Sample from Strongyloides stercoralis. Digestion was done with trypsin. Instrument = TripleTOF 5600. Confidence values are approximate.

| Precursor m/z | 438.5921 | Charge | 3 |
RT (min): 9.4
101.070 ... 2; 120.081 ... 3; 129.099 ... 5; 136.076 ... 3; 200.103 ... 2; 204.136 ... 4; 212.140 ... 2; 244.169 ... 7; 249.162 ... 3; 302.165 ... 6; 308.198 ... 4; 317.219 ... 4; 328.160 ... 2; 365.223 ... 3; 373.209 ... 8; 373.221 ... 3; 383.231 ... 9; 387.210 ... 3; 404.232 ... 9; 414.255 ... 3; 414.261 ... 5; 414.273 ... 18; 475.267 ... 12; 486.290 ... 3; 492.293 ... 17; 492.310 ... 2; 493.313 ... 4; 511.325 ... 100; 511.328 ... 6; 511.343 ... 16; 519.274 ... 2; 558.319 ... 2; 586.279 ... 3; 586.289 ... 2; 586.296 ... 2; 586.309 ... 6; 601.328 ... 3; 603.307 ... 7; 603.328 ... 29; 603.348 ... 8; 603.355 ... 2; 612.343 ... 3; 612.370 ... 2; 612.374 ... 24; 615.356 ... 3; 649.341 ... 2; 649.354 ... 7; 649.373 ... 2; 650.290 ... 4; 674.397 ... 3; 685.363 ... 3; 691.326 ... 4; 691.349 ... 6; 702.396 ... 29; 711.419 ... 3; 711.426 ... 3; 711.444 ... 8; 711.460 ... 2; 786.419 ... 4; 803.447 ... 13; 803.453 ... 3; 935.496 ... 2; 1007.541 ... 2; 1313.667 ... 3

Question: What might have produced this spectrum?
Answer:
1. KFQAQVTPPLGK 0.99

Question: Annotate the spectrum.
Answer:
y5+ 511.325
b6+ 702.396
b5+ 603.328
y4+ 414.273
b7+ 803.447
b4+ 475.267
b3+ 404.232
y7+ 711.444
b5++ 302.165
y2+ 204.136
int(PPL) 308.198
b7-NH3+ 786.419
y3+ 317.219
imm. F 120.081
int(PPLG) 365.223
b3-NH3+ 387.210
a6+ 674.397
b6-NH3+ 685.363
y6+ 612.370
b5-NH3+ 586.296
int(QA) 200.103

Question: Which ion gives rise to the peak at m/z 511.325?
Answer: The peak at m/z 511.325 belongs to y5+, i.e. the last 5 residues (PPLGK), charge 1+.

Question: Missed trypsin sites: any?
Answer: The enzyme failed to cut after K1, giving a count of 1.

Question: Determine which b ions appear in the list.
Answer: b3, b4, b5, b6 and b7.

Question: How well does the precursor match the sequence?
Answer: Referenced to the computed m/z of 438.5907, the error is +3.2 ppm.